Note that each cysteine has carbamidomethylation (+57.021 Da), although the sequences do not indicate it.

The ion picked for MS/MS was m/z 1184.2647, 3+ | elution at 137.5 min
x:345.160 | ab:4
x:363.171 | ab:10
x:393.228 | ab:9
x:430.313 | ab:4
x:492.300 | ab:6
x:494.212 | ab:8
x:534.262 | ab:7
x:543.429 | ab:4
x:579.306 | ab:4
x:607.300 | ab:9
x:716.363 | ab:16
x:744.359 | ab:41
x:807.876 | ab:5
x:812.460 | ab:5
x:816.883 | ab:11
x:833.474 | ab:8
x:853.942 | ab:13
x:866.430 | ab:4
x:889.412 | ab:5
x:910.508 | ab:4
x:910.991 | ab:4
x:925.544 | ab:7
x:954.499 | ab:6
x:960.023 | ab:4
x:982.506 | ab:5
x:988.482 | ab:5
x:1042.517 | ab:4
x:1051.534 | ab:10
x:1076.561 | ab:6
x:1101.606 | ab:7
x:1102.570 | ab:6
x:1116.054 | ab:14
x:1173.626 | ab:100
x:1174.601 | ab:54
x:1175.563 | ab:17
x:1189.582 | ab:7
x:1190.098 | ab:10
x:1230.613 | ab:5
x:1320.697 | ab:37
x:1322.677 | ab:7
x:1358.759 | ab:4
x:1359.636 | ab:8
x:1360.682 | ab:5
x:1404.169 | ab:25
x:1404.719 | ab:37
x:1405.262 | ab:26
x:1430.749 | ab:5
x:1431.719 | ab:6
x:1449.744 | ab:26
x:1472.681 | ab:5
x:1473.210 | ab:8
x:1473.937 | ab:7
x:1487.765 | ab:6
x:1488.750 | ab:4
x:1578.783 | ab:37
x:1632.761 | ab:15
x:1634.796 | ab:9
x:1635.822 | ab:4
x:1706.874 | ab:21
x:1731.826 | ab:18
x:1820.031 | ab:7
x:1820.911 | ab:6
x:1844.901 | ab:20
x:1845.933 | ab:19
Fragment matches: 345.160 b3-H2O | 363.171 b3 | 393.228 y3 | 492.300 y4 | 494.212 b4 | 534.262 KEEF internal | 579.306 a5 | 607.300 b5 | 716.363 y12-H2O²⁺ | 744.359 b6 | 807.876 b14-H2O²⁺ | 816.883 b14²⁺ | 833.474 y7 | 853.942 y14²⁺ | 954.499 b8 | 960.023 y16²⁺ | 1042.517 b18-H2O²⁺ | 1051.534 b18²⁺ | 1076.561 y9 | 1116.054 b19²⁺ | 1173.626 y10 | 1189.582 b20²⁺ | 1230.613 b10 | 1320.697 y11 | 1431.719 y12-H2O | 1449.744 y12 | 1578.783 y13 | 1632.761 b14 | 1706.874 y14 | 1731.826 b15 | 1844.901 b16
Sequences that fit:
* FSQMLHPIFEEASDVIKEEFPNENQVVFAR | confident, 99%
Mods: none
Molecular formula: C161H240N40O49S
Calculated mass: 3549.7239 Da
Backbone bonds with an ion: 17 of 29
Taxon: Homo sapiens
Order not shown by the fragments: F1-Q3, P7-I8, F9-E10, E11-D14, N22-E23, N24-V26, F28-R30

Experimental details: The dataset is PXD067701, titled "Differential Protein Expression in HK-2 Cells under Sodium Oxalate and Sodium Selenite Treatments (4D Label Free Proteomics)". The material is from Homo sapiens. Experimental condition: strain: HK-2; material: cells. Protein digestion was performed with trypsin. Measured on Q Exactive (HCD).